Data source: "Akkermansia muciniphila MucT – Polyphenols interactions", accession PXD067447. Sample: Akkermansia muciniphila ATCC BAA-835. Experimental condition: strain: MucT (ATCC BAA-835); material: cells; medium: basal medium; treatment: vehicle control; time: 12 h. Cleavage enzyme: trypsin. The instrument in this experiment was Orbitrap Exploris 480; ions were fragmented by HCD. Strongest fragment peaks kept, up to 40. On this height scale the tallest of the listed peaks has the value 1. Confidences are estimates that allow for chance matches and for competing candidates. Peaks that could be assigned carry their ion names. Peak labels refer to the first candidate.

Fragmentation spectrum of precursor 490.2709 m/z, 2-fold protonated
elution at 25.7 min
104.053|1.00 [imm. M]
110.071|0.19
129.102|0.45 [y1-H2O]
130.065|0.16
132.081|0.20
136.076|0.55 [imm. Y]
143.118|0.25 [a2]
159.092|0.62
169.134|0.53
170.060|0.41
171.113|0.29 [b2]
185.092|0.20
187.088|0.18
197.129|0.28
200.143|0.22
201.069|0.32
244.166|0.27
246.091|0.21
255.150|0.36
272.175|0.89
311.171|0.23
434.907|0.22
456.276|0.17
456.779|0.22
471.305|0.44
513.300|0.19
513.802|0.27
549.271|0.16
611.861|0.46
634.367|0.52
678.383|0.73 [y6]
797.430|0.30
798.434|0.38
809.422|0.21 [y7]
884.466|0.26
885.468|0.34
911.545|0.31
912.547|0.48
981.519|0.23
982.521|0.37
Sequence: VAMPSAYLK
Certainty: very likely
Molecular formula: C45H74N10O12S
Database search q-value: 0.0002
Observed mass: 978.527 Da
Likely also present: WIADPSYYAKPR, charge 3, m/z 489.59; its peaks: y4 471.305, y5 634.367, y6 797.430, y7 884.466, y8 981.519